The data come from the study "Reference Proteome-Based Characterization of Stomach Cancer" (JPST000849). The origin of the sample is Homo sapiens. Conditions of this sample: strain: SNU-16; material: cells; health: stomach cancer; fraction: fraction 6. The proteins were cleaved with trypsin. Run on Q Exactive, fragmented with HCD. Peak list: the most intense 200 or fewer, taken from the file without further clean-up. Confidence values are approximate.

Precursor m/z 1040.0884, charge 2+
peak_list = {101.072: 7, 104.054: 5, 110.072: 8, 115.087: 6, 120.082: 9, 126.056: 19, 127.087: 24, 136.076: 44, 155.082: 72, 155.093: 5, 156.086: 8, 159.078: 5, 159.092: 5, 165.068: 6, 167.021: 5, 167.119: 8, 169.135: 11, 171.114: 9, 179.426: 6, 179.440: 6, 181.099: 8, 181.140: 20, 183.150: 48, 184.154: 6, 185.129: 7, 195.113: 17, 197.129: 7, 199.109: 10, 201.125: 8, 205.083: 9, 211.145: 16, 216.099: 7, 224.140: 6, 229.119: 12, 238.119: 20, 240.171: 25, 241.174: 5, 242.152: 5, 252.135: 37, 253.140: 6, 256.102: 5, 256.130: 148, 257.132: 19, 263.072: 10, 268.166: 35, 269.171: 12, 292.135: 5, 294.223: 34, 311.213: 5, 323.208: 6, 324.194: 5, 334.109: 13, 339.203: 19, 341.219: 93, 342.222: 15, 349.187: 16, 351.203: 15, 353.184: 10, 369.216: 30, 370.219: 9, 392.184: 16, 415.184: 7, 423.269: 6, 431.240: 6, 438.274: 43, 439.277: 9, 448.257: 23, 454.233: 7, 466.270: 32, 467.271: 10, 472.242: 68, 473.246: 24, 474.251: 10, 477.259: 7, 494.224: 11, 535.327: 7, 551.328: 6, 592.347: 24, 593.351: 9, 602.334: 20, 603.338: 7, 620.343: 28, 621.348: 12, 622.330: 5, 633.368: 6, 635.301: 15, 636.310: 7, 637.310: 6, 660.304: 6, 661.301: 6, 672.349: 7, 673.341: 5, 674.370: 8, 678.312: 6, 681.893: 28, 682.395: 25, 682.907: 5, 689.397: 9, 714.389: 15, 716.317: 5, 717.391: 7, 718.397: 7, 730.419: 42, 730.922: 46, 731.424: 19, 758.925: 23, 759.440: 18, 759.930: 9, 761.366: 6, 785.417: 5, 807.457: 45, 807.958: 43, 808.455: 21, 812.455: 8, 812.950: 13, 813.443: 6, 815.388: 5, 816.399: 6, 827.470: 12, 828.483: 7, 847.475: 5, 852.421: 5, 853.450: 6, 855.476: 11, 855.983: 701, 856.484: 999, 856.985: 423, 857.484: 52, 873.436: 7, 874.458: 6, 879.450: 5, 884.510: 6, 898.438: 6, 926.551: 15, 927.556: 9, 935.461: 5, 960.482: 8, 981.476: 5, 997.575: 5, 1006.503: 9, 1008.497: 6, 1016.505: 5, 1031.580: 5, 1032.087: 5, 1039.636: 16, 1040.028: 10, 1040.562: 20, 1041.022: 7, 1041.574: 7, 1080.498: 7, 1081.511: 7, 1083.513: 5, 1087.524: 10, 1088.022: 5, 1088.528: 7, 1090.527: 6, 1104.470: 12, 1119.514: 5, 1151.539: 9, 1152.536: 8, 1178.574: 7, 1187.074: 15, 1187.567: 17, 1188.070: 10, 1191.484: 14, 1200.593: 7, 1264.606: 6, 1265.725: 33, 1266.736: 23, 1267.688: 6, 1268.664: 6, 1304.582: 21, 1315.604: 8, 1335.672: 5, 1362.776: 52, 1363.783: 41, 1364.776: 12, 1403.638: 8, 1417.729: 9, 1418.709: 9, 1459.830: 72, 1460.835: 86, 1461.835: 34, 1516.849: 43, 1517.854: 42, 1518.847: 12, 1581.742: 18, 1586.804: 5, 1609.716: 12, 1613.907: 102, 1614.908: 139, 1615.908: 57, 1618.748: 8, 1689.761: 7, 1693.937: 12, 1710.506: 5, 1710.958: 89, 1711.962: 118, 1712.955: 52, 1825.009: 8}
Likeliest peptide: TGPLPPGPPPEIVIYQELR(+6.02) (firm)
PTMs: a heavy SILAC label on R19
Molecular formula: C91[13C]6H153N23O27
Calculated monoisotopic mass: 2078.1508 Da
Precursor error: +5.5 ppm
Explained intensity: 81%
Backbone bonds with an ion: 15 of 18
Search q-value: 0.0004
From protein: Prostaglandin reductase 1 (PTGR1, Q14914)
Species: Homo sapiens
Observed mass: 2078.162 Da
Ions assigned:
- 181.140: y1
- 294.223: y2
- 423.269: y3
- 551.328: y4
- 714.389: y5
- 827.470: y6
- 926.551: y7
- 1265.725: y10
- 633.368: y10²⁺
- 1362.776: y11
- 681.893: y11²⁺
- 1459.830: y12
- 730.419: y12²⁺
- 1516.849: y13
- 758.925: y13²⁺
- 1613.907: y14
- 807.457: y14²⁺
- 1710.958: y15
- 855.983: y15²⁺
- 159.078: b2
- 256.130: b3
- 369.216: b4
- 466.270: b5
- 620.343: b7
- 717.391: b8
- 1693.937: y15-NH3
- 847.475: y15-NH3²⁺
- 238.119: b3-H2O
- 351.203: b4-H2O
- 448.257: b5-H2O
- 602.334: b7-H2O
- 341.219: a4
- 438.274: a5
- 592.347: a7
- 689.397: a8
- 1031.580: parent-NH3²⁺
- 127.087: int GP-CO
- 155.082: int GP
- 167.119: int PP-CO
- 183.150: int PL-CO
- 195.113: int PP
- 211.145: int PL
- 252.135: int PPG
- 268.166: int GPL
- 349.187: int PPGP
- 101.072: Imm-Q
- 136.076: Imm-Y
- 156.086: int GP iso1
- 184.154: int PL-CO iso1
- 253.140: int PPG iso1
- 257.132: b3 iso1
- 269.171: int GPL iso1
- 342.222: a4 iso1
- 370.219: b4 iso1
- 439.277: a5 iso1
- 467.271: b5 iso1
- 593.351: a7 iso1
- 603.338: b7-H2O iso1
- 621.348: b7 iso1
- 682.395: y11²⁺ iso1
- 730.922: y12²⁺ iso1
- 731.424: y12²⁺ iso2
- 807.958: y14²⁺ iso1
- 808.455: y14²⁺ iso2
- 856.484: y15²⁺ iso1
- 856.985: y15²⁺ iso2
- 857.484: y15²⁺ iso3
- 927.556: y7 iso1
- 1032.087: parent-NH3²⁺ iso1
- 1266.736: y10 iso1
- 1363.783: y11 iso1
- 1364.776: y11 iso2
- 1460.835: y12 iso1
- 1461.835: y12 iso2
- 1517.854: y13 iso1
- 1518.847: y13 iso2
- 1614.908: y14 iso1
- 1615.908: y14 iso2
- 1711.962: y15 iso1
- 1712.955: y15 iso2